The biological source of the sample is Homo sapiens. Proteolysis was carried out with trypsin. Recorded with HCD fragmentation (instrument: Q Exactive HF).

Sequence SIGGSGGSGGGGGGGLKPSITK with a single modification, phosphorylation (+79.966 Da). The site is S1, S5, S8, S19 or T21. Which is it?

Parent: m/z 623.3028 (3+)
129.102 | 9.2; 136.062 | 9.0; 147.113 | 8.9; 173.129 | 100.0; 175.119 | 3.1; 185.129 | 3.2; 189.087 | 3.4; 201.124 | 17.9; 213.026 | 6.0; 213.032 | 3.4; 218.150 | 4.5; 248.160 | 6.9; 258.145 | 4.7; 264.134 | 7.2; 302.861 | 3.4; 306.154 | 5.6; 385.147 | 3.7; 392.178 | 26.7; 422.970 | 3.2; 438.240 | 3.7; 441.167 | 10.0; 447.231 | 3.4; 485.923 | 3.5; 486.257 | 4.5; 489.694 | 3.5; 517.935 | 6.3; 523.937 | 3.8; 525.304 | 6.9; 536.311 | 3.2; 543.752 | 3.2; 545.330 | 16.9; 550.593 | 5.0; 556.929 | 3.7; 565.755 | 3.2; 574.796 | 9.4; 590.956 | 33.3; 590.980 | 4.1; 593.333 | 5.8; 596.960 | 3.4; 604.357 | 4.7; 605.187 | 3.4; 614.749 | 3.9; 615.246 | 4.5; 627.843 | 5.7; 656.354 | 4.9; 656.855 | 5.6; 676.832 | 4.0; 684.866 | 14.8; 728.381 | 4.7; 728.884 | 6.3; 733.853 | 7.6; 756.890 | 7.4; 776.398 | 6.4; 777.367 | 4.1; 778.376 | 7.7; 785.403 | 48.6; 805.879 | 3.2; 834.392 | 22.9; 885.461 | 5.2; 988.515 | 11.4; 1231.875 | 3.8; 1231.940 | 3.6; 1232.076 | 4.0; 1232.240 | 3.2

S8, not S5, is consistent with y(15)²⁺ at 676.832 and y(17)²⁺ at 733.853. What is seen for b(2) at 201.124, y(17)²⁺ at 733.853 and y(20)²⁺ at 834.392 fits S8 and does not fit S1. y(12)²⁺ at 536.311, y(5) at 545.330 and y(14)²⁺ at 593.333: consistent with S8, not with S19. The modification sits at S8, so the peptide is SIGGSGGS(+79.97)GGGGGGGLKPSITK.

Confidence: 99%
Peaks accounted for:
ion	m/z
y(1)	147.113
y(2)	248.160
y(5)	545.330
y(12)²⁺	536.311
y(14)²⁺	593.333
y(15)²⁺	676.832
y(17)²⁺	733.853
y(18)²⁺	777.367
y(19)²⁺	805.879
y(20)²⁺	834.392
b(2)	201.124
b(3)	258.145
y(1)-H2O	129.102
y(15)-H3PO4²⁺	627.843
y(16)-H3PO4²⁺	656.354
y(17)-H3PO4²⁺	684.866
y(18)-H3PO4²⁺	728.381
y(19)-H3PO4²⁺	756.890
y(20)-H3PO4²⁺	785.403
a(2)	173.129
y(16)-H3PO4²⁺+i	656.855
y(18)-H3PO4²⁺+i	728.884